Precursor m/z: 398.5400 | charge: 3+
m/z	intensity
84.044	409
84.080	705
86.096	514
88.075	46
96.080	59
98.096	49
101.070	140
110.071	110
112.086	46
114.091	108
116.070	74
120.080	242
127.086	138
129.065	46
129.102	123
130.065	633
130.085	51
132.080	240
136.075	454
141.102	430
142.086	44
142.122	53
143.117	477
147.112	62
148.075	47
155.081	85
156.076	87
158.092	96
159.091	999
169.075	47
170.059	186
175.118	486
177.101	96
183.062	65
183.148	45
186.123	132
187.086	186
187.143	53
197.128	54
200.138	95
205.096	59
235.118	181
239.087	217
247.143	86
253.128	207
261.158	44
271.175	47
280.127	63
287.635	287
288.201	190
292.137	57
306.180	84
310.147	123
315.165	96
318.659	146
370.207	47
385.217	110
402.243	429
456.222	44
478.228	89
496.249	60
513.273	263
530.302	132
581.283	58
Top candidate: [Carbamidomethyl]-KEYWQNLR (prob. 65%) / KE[Carbamidomethyl]YWQNLR (prob. 15%) / K[Carbamidomethyl]EYWQNLR (prob. 10%)
Same sequence; the site is what is uncertain.
Explained peaks under the best match:
ion	m/z
y1	175.118
y2	288.201
y3	402.243
y4	530.302
b1	186.123
b2	315.165
b3	478.228
y1-NH3	158.092
y2-NH3	271.175
y3-NH3	385.217
y4-NH3	513.273
immonium E-H2O	84.044
immonium K-NH3	84.080
immonium L/I	86.096
immonium Q	101.070
immonium R-NH3	112.086
immonium Y	136.075
immonium W	159.091

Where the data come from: Enzymatic digestion was performed using trypsin. Precursor fragmentation: HCD.